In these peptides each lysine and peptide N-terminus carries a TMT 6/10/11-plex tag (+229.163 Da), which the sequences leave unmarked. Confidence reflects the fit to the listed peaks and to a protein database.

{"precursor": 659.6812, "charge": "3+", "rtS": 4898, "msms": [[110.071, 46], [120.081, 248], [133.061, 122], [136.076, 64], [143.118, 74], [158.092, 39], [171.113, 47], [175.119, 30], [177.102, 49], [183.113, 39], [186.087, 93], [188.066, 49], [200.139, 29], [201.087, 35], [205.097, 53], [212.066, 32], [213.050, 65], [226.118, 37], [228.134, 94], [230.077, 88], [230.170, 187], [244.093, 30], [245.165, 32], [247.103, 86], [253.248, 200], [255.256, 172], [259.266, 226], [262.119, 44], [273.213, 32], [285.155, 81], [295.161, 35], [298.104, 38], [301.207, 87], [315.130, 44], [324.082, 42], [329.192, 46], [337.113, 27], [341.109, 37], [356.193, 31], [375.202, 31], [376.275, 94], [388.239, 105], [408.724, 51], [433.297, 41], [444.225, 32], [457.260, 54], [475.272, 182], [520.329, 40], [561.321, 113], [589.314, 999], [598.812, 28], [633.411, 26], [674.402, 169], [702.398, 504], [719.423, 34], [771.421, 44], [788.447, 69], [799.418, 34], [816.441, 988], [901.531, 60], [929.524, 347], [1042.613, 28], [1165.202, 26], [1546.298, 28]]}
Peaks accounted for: 120.081 (immonium F) | 133.061 (y1) | 143.118 (internal LG-28) | 158.092 (internal NA-28) | 171.113 (internal LG) | 177.102 (internal GF-28) | 186.087 (internal NA) | 200.139 (internal NL-28) | 201.087 (internal AE) | 205.097 (internal GF) | 228.134 (internal NL) | 230.077 (y2-17) | 230.170 (tag ion) | 244.093 (internal EN) | 247.103 (y2) | 262.119 (internal GFG) | 273.213 (a1) | 285.155 (internal GIN) | 301.207 (b1) | 315.130 (internal NAE) | 356.193 (internal GINA) | 375.202 (internal LGFG) | 388.239 (b2) | 457.260 (b3-18) | 475.272 (b3) | 561.321 (a4) | 589.314 (b4) | 674.402 (a5) | 702.398 (b5) | 788.447 (a6) | 799.418 (b6-17) | 816.441 (b6) | 901.531 (a7) | 929.524 (b7) | 1042.613 (b8)
Match: ASSNLNLLGFGINAENN
Est. probability: 99%
PTMs: only the fixed ones
Calculated monoisotopic mass: 1976.0166 Da
Mass error: +2.6 ppm
Intensity explained: 76%
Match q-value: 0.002
Precursor neutral mass: 1976.022 Da
Residues whose order the peaks leave open: G9-E15

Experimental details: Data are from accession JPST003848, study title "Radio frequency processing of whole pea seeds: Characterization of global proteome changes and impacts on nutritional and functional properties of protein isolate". The sample comes from Lathyrus oleraceus subsp. oleraceus. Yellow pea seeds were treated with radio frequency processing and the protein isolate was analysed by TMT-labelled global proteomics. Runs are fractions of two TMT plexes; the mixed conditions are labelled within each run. Conditions of this sample: material: seed protein isolate. The protease here was trypsin. The instrument used was Q Exactive.